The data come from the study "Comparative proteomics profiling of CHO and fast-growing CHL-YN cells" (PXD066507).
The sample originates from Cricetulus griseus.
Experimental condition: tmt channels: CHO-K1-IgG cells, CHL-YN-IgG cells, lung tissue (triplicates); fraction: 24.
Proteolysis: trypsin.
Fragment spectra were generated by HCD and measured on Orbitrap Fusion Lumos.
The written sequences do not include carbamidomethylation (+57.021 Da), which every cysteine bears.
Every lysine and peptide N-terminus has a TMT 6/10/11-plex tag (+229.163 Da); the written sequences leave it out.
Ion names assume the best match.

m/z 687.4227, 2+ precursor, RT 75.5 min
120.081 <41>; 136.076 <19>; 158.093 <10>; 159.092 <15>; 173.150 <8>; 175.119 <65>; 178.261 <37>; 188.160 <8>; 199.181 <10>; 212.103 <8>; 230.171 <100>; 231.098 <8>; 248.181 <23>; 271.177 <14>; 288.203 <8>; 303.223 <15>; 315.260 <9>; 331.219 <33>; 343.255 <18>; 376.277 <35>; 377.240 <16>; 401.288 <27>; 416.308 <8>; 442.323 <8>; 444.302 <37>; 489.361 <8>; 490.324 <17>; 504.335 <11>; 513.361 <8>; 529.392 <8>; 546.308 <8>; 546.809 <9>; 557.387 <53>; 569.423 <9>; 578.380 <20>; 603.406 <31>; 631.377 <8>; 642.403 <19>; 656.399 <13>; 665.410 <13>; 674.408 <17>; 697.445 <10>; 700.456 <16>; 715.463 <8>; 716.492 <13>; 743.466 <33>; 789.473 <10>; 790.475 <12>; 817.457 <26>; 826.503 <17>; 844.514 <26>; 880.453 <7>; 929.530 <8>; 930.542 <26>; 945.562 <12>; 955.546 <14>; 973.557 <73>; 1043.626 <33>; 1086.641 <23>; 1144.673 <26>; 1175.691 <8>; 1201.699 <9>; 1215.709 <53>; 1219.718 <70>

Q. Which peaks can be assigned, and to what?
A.
175.12	y_1 +R
288.20	y_2 +I
401.29	y_3 +L
631.38	y_5 +TE
817.46	y_6 +W
930.54	y_7 +L
1043.63	y_8 +L
331.22	b_1 +T
444.30	b_2 +L
557.39	b_3 +L
743.47	b_4 +W
844.51	b_5 +T
973.56	b_6 +E
1086.64	b_7 +L
158.09	y_1-17
271.18	y_2-17
826.50	b_5-18
955.55	b_6-18
303.22	a_1
416.31	a_2
529.39	a_3
945.56	a_6
231.10	internal-TE
159.09	Imm-W
230.17	cleaved tag

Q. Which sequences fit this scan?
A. TLLWTELIR (near certain)

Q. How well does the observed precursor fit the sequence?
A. The mass error is +2.0 ppm, as the calculated m/z is 687.4213.